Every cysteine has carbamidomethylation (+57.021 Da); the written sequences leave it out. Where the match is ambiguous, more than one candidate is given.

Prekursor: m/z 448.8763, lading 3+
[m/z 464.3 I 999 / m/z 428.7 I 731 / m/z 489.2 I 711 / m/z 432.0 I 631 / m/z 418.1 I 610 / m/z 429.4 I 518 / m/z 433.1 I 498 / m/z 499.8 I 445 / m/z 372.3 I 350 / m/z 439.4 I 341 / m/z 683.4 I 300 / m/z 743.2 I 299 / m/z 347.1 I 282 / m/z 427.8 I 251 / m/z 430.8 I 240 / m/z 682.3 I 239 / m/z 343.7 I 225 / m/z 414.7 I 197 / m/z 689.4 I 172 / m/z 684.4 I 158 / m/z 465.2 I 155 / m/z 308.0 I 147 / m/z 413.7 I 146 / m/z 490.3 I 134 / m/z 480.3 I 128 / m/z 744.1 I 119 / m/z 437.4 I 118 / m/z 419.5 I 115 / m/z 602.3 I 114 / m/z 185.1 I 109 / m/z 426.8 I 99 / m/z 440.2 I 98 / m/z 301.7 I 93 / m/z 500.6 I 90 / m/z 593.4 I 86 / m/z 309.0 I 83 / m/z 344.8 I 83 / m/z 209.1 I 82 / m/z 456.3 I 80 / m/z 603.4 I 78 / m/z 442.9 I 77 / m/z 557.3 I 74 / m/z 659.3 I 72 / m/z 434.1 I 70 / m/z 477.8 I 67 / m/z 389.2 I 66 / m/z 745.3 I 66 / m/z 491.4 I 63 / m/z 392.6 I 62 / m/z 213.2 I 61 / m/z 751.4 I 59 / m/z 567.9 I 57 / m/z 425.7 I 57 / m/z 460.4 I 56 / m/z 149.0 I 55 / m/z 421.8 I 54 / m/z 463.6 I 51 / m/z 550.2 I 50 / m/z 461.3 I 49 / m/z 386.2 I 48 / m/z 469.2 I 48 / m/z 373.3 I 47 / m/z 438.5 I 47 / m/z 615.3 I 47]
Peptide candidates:
- HAGMAM(+15.99)AGLAADGR: 0.70
- HAGM(+15.99)AMAGLAADGR: 0.25
Source protein: Proteasome subunit alpha type (KP509_09G057400, A0A8T2U885)
Peak annotations, taking the likeliest candidate:
464.3	b10++
428.7	b9++
489.2	y5
418.1	y4
499.8	b11++
372.3	b8++
439.4	y9++
743.2	b8
347.1	y3
343.7	b7++
490.3	y5 iso1
744.1	b8 iso1
602.3	y6
301.7	y6++
209.1	b2
557.3	b12++
659.3	y7
615.3	b6

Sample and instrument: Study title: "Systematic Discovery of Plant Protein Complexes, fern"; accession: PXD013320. Organism: Ceratopteris richardii. Conditions of this sample: run type: fraction series; material: frond extract; extract: native extract, size exclusion chromatography. Enzyme: trypsin. The data come from Orbitrap Fusion. MS2 resolution: low (0.5 m/z tolerance).